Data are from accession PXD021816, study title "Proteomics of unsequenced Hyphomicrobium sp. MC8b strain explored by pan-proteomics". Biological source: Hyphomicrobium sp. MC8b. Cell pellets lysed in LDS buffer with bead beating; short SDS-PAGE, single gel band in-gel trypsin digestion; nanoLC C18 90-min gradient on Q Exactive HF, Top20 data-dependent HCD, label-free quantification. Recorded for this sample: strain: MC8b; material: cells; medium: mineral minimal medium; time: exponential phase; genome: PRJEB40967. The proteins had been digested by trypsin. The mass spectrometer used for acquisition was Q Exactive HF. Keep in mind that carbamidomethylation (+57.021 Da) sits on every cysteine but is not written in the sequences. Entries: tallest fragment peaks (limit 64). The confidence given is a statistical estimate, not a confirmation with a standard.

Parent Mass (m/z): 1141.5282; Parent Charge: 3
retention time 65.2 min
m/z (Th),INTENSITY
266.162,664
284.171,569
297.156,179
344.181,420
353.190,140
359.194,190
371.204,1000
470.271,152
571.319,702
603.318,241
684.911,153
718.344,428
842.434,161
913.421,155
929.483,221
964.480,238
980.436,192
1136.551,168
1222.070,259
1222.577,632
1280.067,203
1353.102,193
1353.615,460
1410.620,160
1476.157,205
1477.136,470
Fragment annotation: 284.171 (y2 +HK), 371.204 (y3 +S), 470.271 (y4 +V), 571.319 (y5 +T), 929.483 (y8 +CVV), 842.434 (y14 2+), 964.480 (y16 2+ +ED), 1353.102 (y23 2+), 1410.620 (y24 2+ +D), 1476.157 (y25 2+ +M), 359.194 (b3 +KTE), 603.318 (b5 +IM), 718.344 (b6 +D), 1477.136 (b25 2+), 266.162 (y2-H2O), 353.190 (y3-H2O), 344.181 (int TEI)
Matches:
* KTEIMDFEGDVDDEDLIQREDCVVTVSHK | 0.90
PTMs: only the fixed ones
Chemical formula: C143H228N38O55S2
Theoretical neutral mass: 3421.5654 Da
Precursor mass error: -0.8 ppm
Intensity explained: 72%
Backbone bonds with an ion: 11 of 28
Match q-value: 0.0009
Protein match: DNA gyrase subunit A (gyrA, A0A1I7N2R8)
Location: 519-547
Neutral mass: 3421.563 Da
Order not shown by the fragments: K1-E3, F7-D13, E14-D15, L16-D21, C22-V24, H28-K29